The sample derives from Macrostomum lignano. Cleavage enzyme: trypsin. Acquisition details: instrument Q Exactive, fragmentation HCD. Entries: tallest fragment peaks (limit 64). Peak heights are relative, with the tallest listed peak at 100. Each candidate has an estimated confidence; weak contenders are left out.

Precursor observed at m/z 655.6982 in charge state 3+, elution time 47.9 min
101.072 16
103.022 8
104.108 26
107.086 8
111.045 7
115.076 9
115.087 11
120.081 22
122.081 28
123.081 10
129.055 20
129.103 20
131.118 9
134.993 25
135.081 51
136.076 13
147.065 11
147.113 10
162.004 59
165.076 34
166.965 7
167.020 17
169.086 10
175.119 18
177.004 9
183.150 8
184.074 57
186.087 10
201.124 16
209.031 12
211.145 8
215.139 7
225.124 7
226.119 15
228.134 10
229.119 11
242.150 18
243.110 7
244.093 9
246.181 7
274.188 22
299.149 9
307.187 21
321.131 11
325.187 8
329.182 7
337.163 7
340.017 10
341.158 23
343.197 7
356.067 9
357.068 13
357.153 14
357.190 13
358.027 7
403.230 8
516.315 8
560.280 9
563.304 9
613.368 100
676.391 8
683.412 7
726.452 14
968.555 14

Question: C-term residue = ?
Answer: Arginine, symbol R.

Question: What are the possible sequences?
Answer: LQTINLADQGGQIPLEVR (confidence 0.99)

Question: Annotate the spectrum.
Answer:
| m/z | ion |
|---|---|
| 175.119 | y1 |
| 274.188 | y2 |
| 403.230 | y3 |
| 516.315 | y4 |
| 613.368 | y5 |
| 307.187 | y5^2 |
| 726.452 | y6 |
| 968.555 | y9 |
| 242.150 | b2 |
| 343.197 | b3 |
| 683.412 | b6 |
| 225.124 | b2-17 |
| 325.187 | b3-18 |
| 243.110 | int. QGG |
| 329.182 | int. TIN |
| 101.072 | immonium Q |

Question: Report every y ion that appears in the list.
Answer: y1, y2, y3, y4, y5, y6 and y9.

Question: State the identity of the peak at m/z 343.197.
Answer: The m/z 343.197 peak is b3, meaning the first 3 residues (LQT), charge 1+.

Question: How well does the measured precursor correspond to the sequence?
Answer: We calculate m/z 655.6970, so the error is +1.9 ppm.